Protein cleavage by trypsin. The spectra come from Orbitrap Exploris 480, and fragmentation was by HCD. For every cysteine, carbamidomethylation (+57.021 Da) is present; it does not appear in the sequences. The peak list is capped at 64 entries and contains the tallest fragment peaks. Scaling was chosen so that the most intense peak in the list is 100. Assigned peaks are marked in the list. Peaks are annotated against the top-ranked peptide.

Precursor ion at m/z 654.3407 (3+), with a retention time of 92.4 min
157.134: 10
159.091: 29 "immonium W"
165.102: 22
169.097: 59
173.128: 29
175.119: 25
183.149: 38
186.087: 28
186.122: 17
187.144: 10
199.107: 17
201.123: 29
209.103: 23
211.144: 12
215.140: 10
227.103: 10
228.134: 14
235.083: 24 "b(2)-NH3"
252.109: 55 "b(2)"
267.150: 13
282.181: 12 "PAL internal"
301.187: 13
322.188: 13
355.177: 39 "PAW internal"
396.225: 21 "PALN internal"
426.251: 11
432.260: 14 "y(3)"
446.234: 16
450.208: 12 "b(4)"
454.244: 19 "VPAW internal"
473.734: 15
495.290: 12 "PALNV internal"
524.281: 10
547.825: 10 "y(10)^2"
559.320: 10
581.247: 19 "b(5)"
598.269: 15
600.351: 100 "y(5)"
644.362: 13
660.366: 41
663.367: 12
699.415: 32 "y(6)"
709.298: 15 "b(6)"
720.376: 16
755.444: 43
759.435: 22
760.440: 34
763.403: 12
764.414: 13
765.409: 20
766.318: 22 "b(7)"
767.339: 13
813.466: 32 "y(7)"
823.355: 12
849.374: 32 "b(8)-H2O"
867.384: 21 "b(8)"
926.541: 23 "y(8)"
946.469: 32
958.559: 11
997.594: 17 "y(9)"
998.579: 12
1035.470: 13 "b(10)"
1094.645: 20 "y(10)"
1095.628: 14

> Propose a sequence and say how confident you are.
1. NHPTMQGTPALNVPAWVK | 0.99

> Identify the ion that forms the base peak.
The ion y(5) accounts for m/z 600.351: the last 5 residues (PAWVK), charge 1+.

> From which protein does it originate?
Phosphoenolpyruvate carboxykinase [GTP] (pckG, Q1LHC7), residues 2 to 19.

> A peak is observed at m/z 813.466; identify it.
The peak at m/z 813.466 is the ion y(7), which here means the last 7 residues (NVPAWVK), charge 1+.

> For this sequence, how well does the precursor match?
The computed m/z is 654.3402; the error is therefore +0.7 ppm.